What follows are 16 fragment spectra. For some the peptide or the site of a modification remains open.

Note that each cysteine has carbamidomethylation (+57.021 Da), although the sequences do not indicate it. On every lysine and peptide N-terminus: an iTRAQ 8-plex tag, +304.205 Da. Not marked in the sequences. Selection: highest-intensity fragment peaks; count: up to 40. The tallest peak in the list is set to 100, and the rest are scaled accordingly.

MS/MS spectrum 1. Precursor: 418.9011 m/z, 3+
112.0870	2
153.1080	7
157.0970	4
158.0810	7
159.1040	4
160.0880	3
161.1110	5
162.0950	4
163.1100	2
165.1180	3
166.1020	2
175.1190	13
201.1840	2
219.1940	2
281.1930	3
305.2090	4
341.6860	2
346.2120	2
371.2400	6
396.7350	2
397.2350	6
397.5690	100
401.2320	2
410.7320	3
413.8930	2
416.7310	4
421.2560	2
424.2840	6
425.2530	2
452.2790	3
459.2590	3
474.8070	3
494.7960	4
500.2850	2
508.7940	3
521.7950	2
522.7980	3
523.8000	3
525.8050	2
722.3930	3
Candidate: FM[Oxidation]REPVR, probability 90%
Interpreted peaks:
112.0870	2	imm R-NH3
153.1080	7	none
157.0970	4	none
158.0810	7	none
159.1040	4	none
160.0880	3	none
161.1110	5	none
162.0950	4	none
163.1100	2	none
165.1180	3	none
166.1020	2	none
175.1190	13	y1
201.1840	2	none
219.1940	2	none
281.1930	3	none
305.2090	4	none
341.6860	2	none
346.2120	2	none
371.2400	6	y3
396.7350	2	none
397.2350	6	none
397.5690	100	prec-CH4SO^3
401.2320	2	none
410.7320	3	none
413.8930	2	none
416.7310	4	none
421.2560	2	none
424.2840	6	a1
425.2530	2	none
452.2790	3	b1
459.2590	3	none
474.8070	3	none
494.7960	4	none
500.2850	2	y4
508.7940	3	none
521.7950	2	none
522.7980	3	none
523.8000	3	none
525.8050	2	none
722.3930	3	none

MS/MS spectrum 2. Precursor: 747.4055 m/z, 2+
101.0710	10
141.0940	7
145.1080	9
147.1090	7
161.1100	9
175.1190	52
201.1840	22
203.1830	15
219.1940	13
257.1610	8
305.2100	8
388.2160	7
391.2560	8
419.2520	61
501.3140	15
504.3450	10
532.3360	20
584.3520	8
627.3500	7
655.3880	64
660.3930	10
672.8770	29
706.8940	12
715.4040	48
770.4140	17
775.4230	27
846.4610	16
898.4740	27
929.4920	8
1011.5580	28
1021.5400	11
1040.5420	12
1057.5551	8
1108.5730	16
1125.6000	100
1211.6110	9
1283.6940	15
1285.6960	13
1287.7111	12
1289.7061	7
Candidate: NLQDAM[Oxidation]QVVR, probability 99%
Interpreted peaks:
101.0710	10	imm Q
141.0940	7	none
145.1080	9	none
147.1090	7	none
161.1100	9	none
175.1190	52	y1
201.1840	22	none
203.1830	15	none
219.1940	13	none
257.1610	8	y2-NH3
305.2100	8	intact tag
388.2160	7	none
391.2560	8	a1
419.2520	61	b1
501.3140	15	y4
504.3450	10	a2
532.3360	20	b2
584.3520	8	y5-CH4SO
627.3500	7	none
655.3880	64	y6-CH4SO
660.3930	10	b3
672.8770	29	none
706.8940	12	none
715.4040	48	prec-CH4SO^2
770.4140	17	y7-CH4SO
775.4230	27	b4
846.4610	16	b5
898.4740	27	y8-CH4SO
929.4920	8	b6-CH4SO
1011.5580	28	y9-CH4SO
1021.5400	11	none
1040.5420	12	none
1057.5551	8	y9-H2O
1108.5730	16	none
1125.6000	100	none
1211.6110	9	none
1283.6940	15	none
1285.6960	13	none
1287.7111	12	none
1289.7061	7	none

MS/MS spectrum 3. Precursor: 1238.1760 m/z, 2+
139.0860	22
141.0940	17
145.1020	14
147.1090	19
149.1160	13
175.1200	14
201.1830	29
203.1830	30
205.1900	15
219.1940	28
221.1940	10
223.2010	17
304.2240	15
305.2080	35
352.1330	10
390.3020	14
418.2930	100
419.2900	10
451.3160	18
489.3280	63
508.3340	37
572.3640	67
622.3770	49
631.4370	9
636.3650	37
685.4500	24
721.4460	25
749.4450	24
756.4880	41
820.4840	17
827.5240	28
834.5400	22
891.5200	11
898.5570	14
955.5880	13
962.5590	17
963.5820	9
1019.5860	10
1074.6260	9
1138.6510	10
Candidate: LAM[Oxidation]LAAAGFM[Oxidation]AQELVNGK, probability 99%
Interpreted peaks:
139.0860	22	none
141.0940	17	none
145.1020	14	none
147.1090	19	none
149.1160	13	none
175.1200	14	none
201.1830	29	none
203.1830	30	none
205.1900	15	none
219.1940	28	none
221.1940	10	none
223.2010	17	none
304.2240	15	none
305.2080	35	intact tag
352.1330	10	internal-GFM[Oxidation]
390.3020	14	a1
418.2930	100	b1
419.2900	10	none
451.3160	18	y1
489.3280	63	b2
508.3340	37	y2
572.3640	67	b3-CH4SO
622.3770	49	y3
631.4370	9	none
636.3650	37	b3
685.4500	24	b4-CH4SO
721.4460	25	y4
749.4450	24	b4
756.4880	41	b5-CH4SO
820.4840	17	b5
827.5240	28	b6-CH4SO
834.5400	22	y5
891.5200	11	b6
898.5570	14	b7-CH4SO
955.5880	13	none
962.5590	17	b7
963.5820	9	y6
1019.5860	10	b8
1074.6260	9	none
1138.6510	10	none

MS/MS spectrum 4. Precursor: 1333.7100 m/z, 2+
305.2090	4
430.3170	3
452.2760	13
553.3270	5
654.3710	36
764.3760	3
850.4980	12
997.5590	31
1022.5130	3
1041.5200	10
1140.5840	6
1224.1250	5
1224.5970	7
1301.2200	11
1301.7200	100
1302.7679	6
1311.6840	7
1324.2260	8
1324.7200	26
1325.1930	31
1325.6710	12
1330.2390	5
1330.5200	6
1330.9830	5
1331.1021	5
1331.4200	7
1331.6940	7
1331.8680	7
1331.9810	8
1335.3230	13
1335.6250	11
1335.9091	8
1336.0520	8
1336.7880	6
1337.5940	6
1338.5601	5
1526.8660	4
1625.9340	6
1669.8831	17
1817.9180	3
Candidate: FTTPVFPFTAIVGQEEM[Oxidation]K, probability 90%
Interpreted peaks:
305.2090	4	none
430.3170	3	none
452.2760	13	b1
553.3270	5	b2
654.3710	36	b3
764.3760	3	none
850.4980	12	b5
997.5590	31	b6
1022.5130	3	none
1041.5200	10	y6
1140.5840	6	y7
1224.1250	5	none
1224.5970	7	none
1301.2200	11	none
1301.7200	100	prec-CH4SO^2
1302.7679	6	none
1311.6840	7	none
1324.2260	8	none
1324.7200	26	y9
1325.1930	31	prec-NH3^2
1325.6710	12	none
1330.2390	5	none
1330.5200	6	none
1330.9830	5	none
1331.1021	5	none
1331.4200	7	none
1331.6940	7	none
1331.8680	7	none
1331.9810	8	none
1335.3230	13	none
1335.6250	11	none
1335.9091	8	none
1336.0520	8	none
1336.7880	6	none
1337.5940	6	none
1338.5601	5	none
1526.8660	4	b11
1625.9340	6	b12
1669.8831	17	y12
1817.9180	3	none

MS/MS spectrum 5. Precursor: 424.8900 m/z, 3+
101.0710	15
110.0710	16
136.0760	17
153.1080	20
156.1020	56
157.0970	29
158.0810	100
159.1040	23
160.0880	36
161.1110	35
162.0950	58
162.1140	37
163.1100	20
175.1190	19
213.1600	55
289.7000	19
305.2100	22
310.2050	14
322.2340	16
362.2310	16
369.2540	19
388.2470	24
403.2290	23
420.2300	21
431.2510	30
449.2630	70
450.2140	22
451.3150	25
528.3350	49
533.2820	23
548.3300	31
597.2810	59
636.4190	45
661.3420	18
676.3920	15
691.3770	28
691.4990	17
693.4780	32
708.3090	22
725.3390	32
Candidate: GSVQFQM[Oxidation]R, probability 99%
Interpreted peaks:
101.0710	15	imm Q
110.0710	16	none
136.0760	17	none
153.1080	20	none
156.1020	56	none
157.0970	29	none
158.0810	100	none
159.1040	23	none
160.0880	36	none
161.1110	35	none
162.0950	58	none
162.1140	37	none
163.1100	20	none
175.1190	19	y1
213.1600	55	none
289.7000	19	none
305.2100	22	intact tag
310.2050	14	none
322.2340	16	none
362.2310	16	b1
369.2540	19	none
388.2470	24	none
403.2290	23	none
420.2300	21	none
431.2510	30	b2-H2O
449.2630	70	b2
450.2140	22	y3
451.3150	25	none
528.3350	49	none
533.2820	23	y4-CH4SO
548.3300	31	b3
597.2810	59	y4
636.4190	45	none
661.3420	18	y5-CH4SO
676.3920	15	b4
691.3770	28	none
691.4990	17	none
693.4780	32	none
708.3090	22	y5-NH3
725.3390	32	y5

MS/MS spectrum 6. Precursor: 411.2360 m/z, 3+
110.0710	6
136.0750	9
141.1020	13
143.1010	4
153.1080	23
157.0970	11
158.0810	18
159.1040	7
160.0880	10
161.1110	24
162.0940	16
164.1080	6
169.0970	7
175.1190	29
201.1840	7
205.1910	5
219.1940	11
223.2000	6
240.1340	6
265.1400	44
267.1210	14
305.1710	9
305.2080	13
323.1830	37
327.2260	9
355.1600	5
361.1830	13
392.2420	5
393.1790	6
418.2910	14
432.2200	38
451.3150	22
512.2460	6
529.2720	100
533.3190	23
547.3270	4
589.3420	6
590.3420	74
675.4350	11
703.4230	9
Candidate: LDGIPAADR, probability 99%
Interpreted peaks:
110.0710	6	none
136.0750	9	none
141.1020	13	internal-PA-CO
143.1010	4	none
153.1080	23	none
157.0970	11	none
158.0810	18	none
159.1040	7	none
160.0880	10	none
161.1110	24	none
162.0940	16	none
164.1080	6	none
169.0970	7	internal-PA
175.1190	29	y1
201.1840	7	none
205.1910	5	none
219.1940	11	none
223.2000	6	none
240.1340	6	internal-PAA
265.1400	44	y5^2
267.1210	14	none
305.1710	9	none
305.2080	13	none
323.1830	37	none
327.2260	9	none
355.1600	5	internal-PAAD
361.1830	13	y3
392.2420	5	none
393.1790	6	none
418.2910	14	b1
432.2200	38	y4
451.3150	22	none
512.2460	6	y5-NH3
529.2720	100	y5
533.3190	23	b2
547.3270	4	none
589.3420	6	none
590.3420	74	b3
675.4350	11	a4
703.4230	9	b4

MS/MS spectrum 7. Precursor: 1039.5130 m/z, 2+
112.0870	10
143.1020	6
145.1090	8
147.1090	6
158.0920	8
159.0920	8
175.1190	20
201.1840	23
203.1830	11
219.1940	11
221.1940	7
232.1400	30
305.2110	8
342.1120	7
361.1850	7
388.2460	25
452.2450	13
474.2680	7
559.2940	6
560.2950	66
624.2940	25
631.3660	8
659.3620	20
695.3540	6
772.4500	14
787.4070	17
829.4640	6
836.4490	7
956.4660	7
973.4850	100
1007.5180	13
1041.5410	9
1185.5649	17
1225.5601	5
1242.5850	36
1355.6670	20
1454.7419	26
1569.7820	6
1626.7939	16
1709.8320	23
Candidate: M[Oxidation]GDVLGPDWGQQLEGR, probability 99%
Interpreted peaks:
112.0870	10	imm R-NH3
143.1020	6	none
145.1090	8	none
147.1090	6	none
158.0920	8	y1-NH3
159.0920	8	imm W
175.1190	20	y1
201.1840	23	none
203.1830	11	none
219.1940	11	none
221.1940	7	none
232.1400	30	y2
305.2110	8	intact tag
342.1120	7	none
361.1850	7	y3
388.2460	25	none
452.2450	13	b1
474.2680	7	y4
559.2940	6	none
560.2950	66	b3-CH4SO
624.2940	25	b3
631.3660	8	none
659.3620	20	b4-CH4SO
695.3540	6	none
772.4500	14	b5-CH4SO
787.4070	17	y7
829.4640	6	none
836.4490	7	b5
956.4660	7	y8-NH3
973.4850	100	y8
1007.5180	13	prec-CH4SO^2
1041.5410	9	none
1185.5649	17	y10
1225.5601	5	y11-NH3
1242.5850	36	y11
1355.6670	20	y12
1454.7419	26	y13
1569.7820	6	y14
1626.7939	16	y15
1709.8320	23	none

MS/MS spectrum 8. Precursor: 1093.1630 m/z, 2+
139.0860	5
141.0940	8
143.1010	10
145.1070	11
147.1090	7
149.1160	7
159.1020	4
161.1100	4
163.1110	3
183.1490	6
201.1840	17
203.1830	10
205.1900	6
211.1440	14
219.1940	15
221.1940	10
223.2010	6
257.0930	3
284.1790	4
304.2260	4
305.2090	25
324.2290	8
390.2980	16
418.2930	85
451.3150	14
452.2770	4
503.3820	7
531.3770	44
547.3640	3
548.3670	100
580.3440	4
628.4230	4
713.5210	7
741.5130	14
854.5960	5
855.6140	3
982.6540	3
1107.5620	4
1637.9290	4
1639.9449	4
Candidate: ILPLIQQGLNGADPK, probability 99%
Interpreted peaks:
139.0860	5	none
141.0940	8	none
143.1010	10	none
145.1070	11	none
147.1090	7	none
149.1160	7	none
159.1020	4	none
161.1100	4	none
163.1110	3	none
183.1490	6	internal-LP-CO
201.1840	17	none
203.1830	10	none
205.1900	6	none
211.1440	14	internal-LP
219.1940	15	none
221.1940	10	none
223.2010	6	none
257.0930	3	none
284.1790	4	none
304.2260	4	none
305.2090	25	intact tag
324.2290	8	none
390.2980	16	a1
418.2930	85	b1
451.3150	14	y1
452.2770	4	none
503.3820	7	a2
531.3770	44	b2
547.3640	3	none
548.3670	100	y2
580.3440	4	internal-PLIQQ
628.4230	4	b3
713.5210	7	a4
741.5130	14	b4
854.5960	5	b5
855.6140	3	none
982.6540	3	b6
1107.5620	4	none
1637.9290	4	b13
1639.9449	4	none

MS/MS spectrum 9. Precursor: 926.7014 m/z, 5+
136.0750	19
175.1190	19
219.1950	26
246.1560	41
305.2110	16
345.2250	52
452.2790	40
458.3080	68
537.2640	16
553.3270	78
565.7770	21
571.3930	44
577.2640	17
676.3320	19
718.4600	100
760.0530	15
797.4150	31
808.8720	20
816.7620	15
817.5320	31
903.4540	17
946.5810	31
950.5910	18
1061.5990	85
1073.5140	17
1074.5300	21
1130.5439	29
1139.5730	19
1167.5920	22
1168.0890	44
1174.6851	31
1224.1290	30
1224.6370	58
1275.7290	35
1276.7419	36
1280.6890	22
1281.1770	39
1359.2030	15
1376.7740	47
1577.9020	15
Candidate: FTPM[Oxidation]FEGLDEEIDKGIISSYGVSITTLDEVFLLVAR, probability 99%
Interpreted peaks:
136.0750	19	imm Y
175.1190	19	y1
219.1950	26	none
246.1560	41	y2
305.2110	16	intact tag
345.2250	52	y3
452.2790	40	b1
458.3080	68	y4
537.2640	16	none
553.3270	78	b2
565.7770	21	none
571.3930	44	y5
577.2640	17	none
676.3320	19	none
718.4600	100	y6
760.0530	15	none
797.4150	31	b4
808.8720	20	none
816.7620	15	none
817.5320	31	y7
903.4540	17	none
946.5810	31	y8
950.5910	18	none
1061.5990	85	y9
1073.5140	17	b6
1074.5300	21	none
1130.5439	29	b7
1139.5730	19	none
1167.5920	22	b15^2
1168.0890	44	b15^2+i
1174.6851	31	y10
1224.1290	30	b16^2
1224.6370	58	b16^2+i
1275.7290	35	y11
1276.7419	36	y11+i
1280.6890	22	b17^2
1281.1770	39	none
1359.2030	15	b19-NH3^2
1376.7740	47	y12
1577.9020	15	none

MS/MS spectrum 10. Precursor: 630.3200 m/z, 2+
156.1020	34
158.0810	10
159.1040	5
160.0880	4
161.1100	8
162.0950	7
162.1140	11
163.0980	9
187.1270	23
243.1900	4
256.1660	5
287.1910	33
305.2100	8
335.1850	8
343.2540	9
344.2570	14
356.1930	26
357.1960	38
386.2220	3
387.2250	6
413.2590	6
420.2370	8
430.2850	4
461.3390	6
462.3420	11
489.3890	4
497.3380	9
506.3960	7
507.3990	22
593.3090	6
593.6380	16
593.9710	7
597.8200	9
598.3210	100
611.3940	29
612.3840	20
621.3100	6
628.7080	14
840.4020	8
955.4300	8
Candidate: DFQSVM[Oxidation]GR, probability 60%
Interpreted peaks:
156.1020	34	none
158.0810	10	none
159.1040	5	none
160.0880	4	none
161.1100	8	none
162.0950	7	none
162.1140	11	none
163.0980	9	none
187.1270	23	none
243.1900	4	none
256.1660	5	none
287.1910	33	none
305.2100	8	intact tag
335.1850	8	none
343.2540	9	none
344.2570	14	none
356.1930	26	none
357.1960	38	none
386.2220	3	none
387.2250	6	none
413.2590	6	none
420.2370	8	b1
430.2850	4	none
461.3390	6	none
462.3420	11	none
489.3890	4	none
497.3380	9	none
506.3960	7	none
507.3990	22	none
593.3090	6	none
593.6380	16	none
593.9710	7	none
597.8200	9	none
598.3210	100	prec-CH4SO^2
611.3940	29	none
612.3840	20	none
621.3100	6	prec-H2O^2
628.7080	14	none
840.4020	8	y7
955.4300	8	none

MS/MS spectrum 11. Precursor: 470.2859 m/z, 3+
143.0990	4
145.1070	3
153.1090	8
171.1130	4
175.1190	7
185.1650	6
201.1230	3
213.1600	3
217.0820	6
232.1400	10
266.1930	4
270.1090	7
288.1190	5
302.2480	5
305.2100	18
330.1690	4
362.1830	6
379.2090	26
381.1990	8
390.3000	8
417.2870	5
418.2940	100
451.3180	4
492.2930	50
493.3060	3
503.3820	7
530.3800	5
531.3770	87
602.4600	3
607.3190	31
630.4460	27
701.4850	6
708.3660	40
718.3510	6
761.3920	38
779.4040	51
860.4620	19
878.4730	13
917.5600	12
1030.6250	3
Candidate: ILVATDLFGR, probability 99%
Interpreted peaks:
143.0990	4	none
145.1070	3	none
153.1090	8	none
171.1130	4	internal-VA
175.1190	7	y1
185.1650	6	internal-LV-CO
201.1230	3	none
213.1600	3	internal-LV
217.0820	6	internal-TD
232.1400	10	y2
266.1930	4	none
270.1090	7	internal-ATD-H2O
288.1190	5	internal-ATD
302.2480	5	none
305.2100	18	intact tag
330.1690	4	none
362.1830	6	y3-NH3
379.2090	26	y3
381.1990	8	y7-H2O^2
390.3000	8	a1
417.2870	5	none
418.2940	100	b1
451.3180	4	none
492.2930	50	y4
493.3060	3	none
503.3820	7	a2
530.3800	5	none
531.3770	87	b2
602.4600	3	a3
607.3190	31	y5
630.4460	27	b3
701.4850	6	b4
708.3660	40	y6
718.3510	6	none
761.3920	38	y7-H2O
779.4040	51	y7
860.4620	19	y8-H2O
878.4730	13	y8
917.5600	12	b6
1030.6250	3	none

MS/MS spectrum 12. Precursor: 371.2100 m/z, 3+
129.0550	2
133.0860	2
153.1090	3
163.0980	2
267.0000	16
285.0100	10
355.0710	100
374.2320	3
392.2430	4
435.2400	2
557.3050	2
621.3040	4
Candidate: SVGELM[Oxidation]R, probability 90%
Interpreted peaks:
129.0550	2	none
133.0860	2	none
153.1090	3	none
163.0980	2	none
267.0000	16	none
285.0100	10	none
355.0710	100	none
374.2320	3	none
392.2430	4	b1
435.2400	2	y3
557.3050	2	y5-CH4SO
621.3040	4	y5

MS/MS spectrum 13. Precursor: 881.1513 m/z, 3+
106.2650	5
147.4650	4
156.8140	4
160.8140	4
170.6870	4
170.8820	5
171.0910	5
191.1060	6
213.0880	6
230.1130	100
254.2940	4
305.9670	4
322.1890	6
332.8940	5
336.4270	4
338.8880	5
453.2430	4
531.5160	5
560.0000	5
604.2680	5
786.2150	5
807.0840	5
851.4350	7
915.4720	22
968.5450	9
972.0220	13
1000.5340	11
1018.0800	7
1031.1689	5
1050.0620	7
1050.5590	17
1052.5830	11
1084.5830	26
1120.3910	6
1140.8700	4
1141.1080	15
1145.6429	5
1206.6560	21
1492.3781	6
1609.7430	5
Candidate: AAQM[Oxidation]GILALM[Oxidation]VHEQLGVSLIPN, probability 90%
Interpreted peaks:
106.2650	5	none
147.4650	4	none
156.8140	4	none
160.8140	4	none
170.6870	4	none
170.8820	5	none
171.0910	5	none
191.1060	6	none
213.0880	6	y2-NH3
230.1130	100	y2
254.2940	4	none
305.9670	4	none
322.1890	6	none
332.8940	5	none
336.4270	4	none
338.8880	5	none
453.2430	4	none
531.5160	5	none
560.0000	5	none
604.2680	5	none
786.2150	5	none
807.0840	5	none
851.4350	7	none
915.4720	22	b14^2
968.5450	9	none
972.0220	13	b15^2
1000.5340	11	b16^2
1018.0800	7	none
1031.1689	5	none
1050.0620	7	b17^2
1050.5590	17	none
1052.5830	11	none
1084.5830	26	b18-H2O^2
1120.3910	6	none
1140.8700	4	none
1141.1080	15	b19-H2O^2
1145.6429	5	none
1206.6560	21	y11
1492.3781	6	none
1609.7430	5	none

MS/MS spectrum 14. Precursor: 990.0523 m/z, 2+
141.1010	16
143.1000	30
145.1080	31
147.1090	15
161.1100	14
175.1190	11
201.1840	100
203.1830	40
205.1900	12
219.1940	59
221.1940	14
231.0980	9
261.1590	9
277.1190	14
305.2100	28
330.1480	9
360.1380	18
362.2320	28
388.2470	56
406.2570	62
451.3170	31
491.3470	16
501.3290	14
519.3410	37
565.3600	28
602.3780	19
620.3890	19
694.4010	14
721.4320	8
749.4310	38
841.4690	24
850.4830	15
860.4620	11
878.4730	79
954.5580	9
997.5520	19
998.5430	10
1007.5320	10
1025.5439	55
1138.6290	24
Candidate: TLTEEFIFENK, probability 99%
Interpreted peaks:
141.1010	16	none
143.1000	30	none
145.1080	31	none
147.1090	15	none
161.1100	14	none
175.1190	11	none
201.1840	100	none
203.1830	40	none
205.1900	12	none
219.1940	59	none
221.1940	14	none
231.0980	9	internal-TE
261.1590	9	internal-FI
277.1190	14	internal-EF
305.2100	28	intact tag
330.1480	9	none
360.1380	18	internal-TEE
362.2320	28	none
388.2470	56	none
406.2570	62	b1
451.3170	31	y1
491.3470	16	a2
501.3290	14	b2-H2O
519.3410	37	b2
565.3600	28	y2
602.3780	19	b3-H2O
620.3890	19	b3
694.4010	14	y3
721.4320	8	a4
749.4310	38	b4
841.4690	24	y4
850.4830	15	a5
860.4620	11	b5-H2O
878.4730	79	b5
954.5580	9	y5
997.5520	19	a6
998.5430	10	none
1007.5320	10	b6-H2O
1025.5439	55	b6
1138.6290	24	b7

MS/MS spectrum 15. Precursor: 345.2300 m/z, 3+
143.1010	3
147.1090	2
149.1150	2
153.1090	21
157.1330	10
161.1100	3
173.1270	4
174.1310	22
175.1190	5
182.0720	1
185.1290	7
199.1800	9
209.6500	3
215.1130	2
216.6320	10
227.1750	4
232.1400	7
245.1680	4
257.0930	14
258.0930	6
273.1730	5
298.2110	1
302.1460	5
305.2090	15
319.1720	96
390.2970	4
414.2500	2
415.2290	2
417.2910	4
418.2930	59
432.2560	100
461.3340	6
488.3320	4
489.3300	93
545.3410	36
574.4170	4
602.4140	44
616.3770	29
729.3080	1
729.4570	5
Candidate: LALISGR, probability 70%; or LAIISGR, probability 15%
Leucine and isoleucine cannot be told apart here.
Interpreted peaks, taking the likeliest candidate:
143.1010	3	none
147.1090	2	none
149.1150	2	none
153.1090	21	none
157.1330	10	internal-AL-CO
161.1100	3	none
173.1270	4	none
174.1310	22	none
175.1190	5	y1
182.0720	1	none
185.1290	7	internal-AL
199.1800	9	internal-LI-CO
209.6500	3	none
215.1130	2	y2-NH3
216.6320	10	y4^2
227.1750	4	internal-LI
232.1400	7	y2
245.1680	4	none
257.0930	14	none
258.0930	6	none
273.1730	5	y5^2
298.2110	1	internal-ALI
302.1460	5	y3-NH3
305.2090	15	none
319.1720	96	y3
390.2970	4	a1
414.2500	2	y4-H2O
415.2290	2	y4-NH3
417.2910	4	none
418.2930	59	b1
432.2560	100	y4
461.3340	6	a2
488.3320	4	none
489.3300	93	b2
545.3410	36	y5
574.4170	4	a3
602.4140	44	b3
616.3770	29	y6
729.3080	1	none
729.4570	5	none

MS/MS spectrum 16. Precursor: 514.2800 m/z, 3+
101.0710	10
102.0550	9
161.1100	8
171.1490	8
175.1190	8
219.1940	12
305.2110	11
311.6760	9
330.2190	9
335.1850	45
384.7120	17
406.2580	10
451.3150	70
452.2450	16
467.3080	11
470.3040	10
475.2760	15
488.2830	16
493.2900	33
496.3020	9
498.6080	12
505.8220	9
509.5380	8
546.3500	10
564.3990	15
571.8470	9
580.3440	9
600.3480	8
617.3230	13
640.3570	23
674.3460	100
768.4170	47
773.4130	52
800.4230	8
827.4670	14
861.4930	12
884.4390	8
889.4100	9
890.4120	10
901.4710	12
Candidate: TSFQVGEEAIR, probability 99%
Interpreted peaks:
101.0710	10	imm Q
102.0550	9	imm E
161.1100	8	none
171.1490	8	none
175.1190	8	y1
219.1940	12	none
305.2110	11	intact tag
311.6760	9	none
330.2190	9	none
335.1850	45	none
384.7120	17	none
406.2580	10	b1
451.3150	70	none
452.2450	16	none
467.3080	11	none
470.3040	10	none
475.2760	15	b2-H2O
488.2830	16	y4
493.2900	33	b2
496.3020	9	none
498.6080	12	none
505.8220	9	none
509.5380	8	none
546.3500	10	none
564.3990	15	none
571.8470	9	none
580.3440	9	none
600.3480	8	none
617.3230	13	y5
640.3570	23	b3
674.3460	100	y6
768.4170	47	b4
773.4130	52	y7
800.4230	8	none
827.4670	14	none
861.4930	12	none
884.4390	8	y8-NH3
889.4100	9	none
890.4120	10	none
901.4710	12	y8

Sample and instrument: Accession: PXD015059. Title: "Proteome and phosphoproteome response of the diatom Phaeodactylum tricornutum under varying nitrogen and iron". Sample species: Phaeodactylum tricornutum. Protease for the digest: trypsin. Instrument = LTQ Orbitrap Velos.